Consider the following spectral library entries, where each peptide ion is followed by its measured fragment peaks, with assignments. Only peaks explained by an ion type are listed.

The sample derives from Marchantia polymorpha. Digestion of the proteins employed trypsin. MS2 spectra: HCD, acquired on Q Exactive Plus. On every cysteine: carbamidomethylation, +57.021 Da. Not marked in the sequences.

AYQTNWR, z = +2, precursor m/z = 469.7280
(136.0755) 100 immonium Y
(207.1124) 74 a2
(704.3464) 59 y5
(576.2874) 44 y4
(175.1187) 31 y1
(101.0712) 29 immonium Q
(687.3179) 16 y5-17
(343.6712) 16 y5-18^2
(235.1067) 13 b2
(686.3316) 13 y5-18
(475.2417) 11 y3
(158.0919) 11 y1-17
Probability correct: 0.95